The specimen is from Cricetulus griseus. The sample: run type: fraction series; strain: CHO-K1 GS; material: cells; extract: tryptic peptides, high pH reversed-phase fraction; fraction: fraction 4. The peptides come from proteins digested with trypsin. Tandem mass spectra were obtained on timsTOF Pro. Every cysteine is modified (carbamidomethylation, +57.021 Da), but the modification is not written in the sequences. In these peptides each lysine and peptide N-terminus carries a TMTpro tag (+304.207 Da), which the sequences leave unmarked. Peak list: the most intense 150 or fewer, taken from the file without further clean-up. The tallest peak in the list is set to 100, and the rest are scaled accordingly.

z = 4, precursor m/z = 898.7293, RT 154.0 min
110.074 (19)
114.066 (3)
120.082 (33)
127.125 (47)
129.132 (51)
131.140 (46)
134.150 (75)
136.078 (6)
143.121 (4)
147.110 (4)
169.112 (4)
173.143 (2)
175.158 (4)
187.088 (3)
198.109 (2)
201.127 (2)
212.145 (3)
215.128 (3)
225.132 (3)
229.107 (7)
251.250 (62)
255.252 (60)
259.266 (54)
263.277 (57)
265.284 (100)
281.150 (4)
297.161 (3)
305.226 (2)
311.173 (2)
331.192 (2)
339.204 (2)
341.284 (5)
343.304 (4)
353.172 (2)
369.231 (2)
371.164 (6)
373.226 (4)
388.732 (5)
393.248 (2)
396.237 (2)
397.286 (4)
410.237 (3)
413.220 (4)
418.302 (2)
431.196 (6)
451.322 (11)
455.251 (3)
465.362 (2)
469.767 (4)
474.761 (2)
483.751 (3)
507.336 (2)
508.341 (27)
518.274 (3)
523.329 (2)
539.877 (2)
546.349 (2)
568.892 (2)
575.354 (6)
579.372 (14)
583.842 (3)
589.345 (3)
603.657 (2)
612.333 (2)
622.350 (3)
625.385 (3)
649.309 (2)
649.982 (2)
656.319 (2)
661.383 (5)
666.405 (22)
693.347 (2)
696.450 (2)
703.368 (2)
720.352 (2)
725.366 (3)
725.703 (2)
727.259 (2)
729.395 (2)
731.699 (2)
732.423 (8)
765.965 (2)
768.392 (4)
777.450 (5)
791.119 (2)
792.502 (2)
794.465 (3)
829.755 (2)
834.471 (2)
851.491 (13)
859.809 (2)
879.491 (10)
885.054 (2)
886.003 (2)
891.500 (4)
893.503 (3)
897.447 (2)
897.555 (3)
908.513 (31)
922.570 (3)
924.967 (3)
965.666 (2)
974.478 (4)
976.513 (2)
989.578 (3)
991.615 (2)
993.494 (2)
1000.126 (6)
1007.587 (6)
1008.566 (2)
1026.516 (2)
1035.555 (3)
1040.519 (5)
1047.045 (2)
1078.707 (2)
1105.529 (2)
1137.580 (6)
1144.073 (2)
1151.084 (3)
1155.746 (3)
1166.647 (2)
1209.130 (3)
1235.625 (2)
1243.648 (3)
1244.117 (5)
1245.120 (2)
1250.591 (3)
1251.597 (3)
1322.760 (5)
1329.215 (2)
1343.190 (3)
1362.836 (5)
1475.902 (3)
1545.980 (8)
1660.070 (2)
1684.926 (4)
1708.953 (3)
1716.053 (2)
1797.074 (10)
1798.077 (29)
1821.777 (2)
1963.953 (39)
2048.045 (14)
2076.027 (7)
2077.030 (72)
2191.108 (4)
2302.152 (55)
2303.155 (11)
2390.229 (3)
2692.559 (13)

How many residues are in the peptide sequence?
A total of 29 residues.

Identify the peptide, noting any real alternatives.
1. LQDAFSSIGQSCHLDLPQIAVVGGQSAGK: 0.99

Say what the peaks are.
451.322 [y1]; 508.341 [y2]; 579.372 [y3]; 666.405 [y4]; 794.465 [y5]; 851.491 [y6]; 908.513 [y7]; 1007.587 [y8]; 589.345 [y10++]; 418.302 [b1]; 546.349 [b2]; 661.383 [b3]; 732.423 [b4]; 879.491 [b5]; 1166.647 [b8]; 924.967 [b14++]; 1963.953 [b15]; 2077.030 [b16]; 2302.152 [b18]; 1243.648 [b20++]; 777.450 [y5-NH3]; 388.732 [y5-H2O++]; 834.471 [y6-NH3]; 891.500 [y7-NH3]; 989.578 [y8-H2O]; 1035.555 [b7-H2O]; 339.204 [LPQ internal]; 410.237 [PQIA internal]; 110.074 [Imm-H]; 120.082 [Imm-F]; 127.125 [reporter ion]; 129.132 [reporter ion]; 131.140 [reporter ion]; 134.150 [reporter ion]; 2303.155 [b18 iso1]

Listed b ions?
b1, b2, b3, b4, b5, b8, b14, b15, b16, b18 and b20.

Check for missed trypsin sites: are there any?
None present.

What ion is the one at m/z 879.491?
The ion observed at m/z 879.491 is b5. It represents the first 5 residues (LQDAF), charge 1+.